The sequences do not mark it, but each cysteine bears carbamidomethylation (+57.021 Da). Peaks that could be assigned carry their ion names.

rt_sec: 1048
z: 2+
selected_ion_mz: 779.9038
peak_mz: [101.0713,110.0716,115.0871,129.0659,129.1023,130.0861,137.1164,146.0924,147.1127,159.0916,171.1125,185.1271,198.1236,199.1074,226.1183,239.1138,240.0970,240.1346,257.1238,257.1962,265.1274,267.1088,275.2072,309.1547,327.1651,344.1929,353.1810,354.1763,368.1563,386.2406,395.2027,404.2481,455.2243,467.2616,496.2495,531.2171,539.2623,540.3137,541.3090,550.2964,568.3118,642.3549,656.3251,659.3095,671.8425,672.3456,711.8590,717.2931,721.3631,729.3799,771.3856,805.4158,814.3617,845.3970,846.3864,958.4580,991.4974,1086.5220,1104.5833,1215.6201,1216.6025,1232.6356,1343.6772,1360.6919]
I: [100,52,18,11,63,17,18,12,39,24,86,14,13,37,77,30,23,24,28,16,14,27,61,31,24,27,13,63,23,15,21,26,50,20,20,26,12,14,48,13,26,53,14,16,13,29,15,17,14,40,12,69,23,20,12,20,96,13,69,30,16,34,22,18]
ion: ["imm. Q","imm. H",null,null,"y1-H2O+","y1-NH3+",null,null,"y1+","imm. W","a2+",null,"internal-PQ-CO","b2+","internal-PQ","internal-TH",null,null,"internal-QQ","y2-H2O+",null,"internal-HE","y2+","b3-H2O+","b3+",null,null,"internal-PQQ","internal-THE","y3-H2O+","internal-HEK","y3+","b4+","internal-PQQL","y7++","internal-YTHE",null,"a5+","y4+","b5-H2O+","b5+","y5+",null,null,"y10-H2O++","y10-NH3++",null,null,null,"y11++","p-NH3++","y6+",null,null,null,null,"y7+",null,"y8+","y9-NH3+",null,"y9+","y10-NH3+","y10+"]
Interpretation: TPQQLWYTHEKK - almost certain, 99%
Formula: C72H107N19O20
Calculated monoisotopic mass: 1557.7940 Da
Share of listed intensity explained: 81%
Backbone bonds with an ion: 11 of 11
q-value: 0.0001
Order not fixed by the main ion series: none

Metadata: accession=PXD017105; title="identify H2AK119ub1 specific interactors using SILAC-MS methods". Organism: Homo sapiens. Conditions of this sample: strain: HEK293T; material: nuclear extract pull-down; extract: mononucleosome pull-down, in-gel digest; bait: H2AK119ub1 mononucleosome and unmodified H2A mononucleosome mixed. Digestion protease: trypsin. Instrument: Q Exactive, HCD.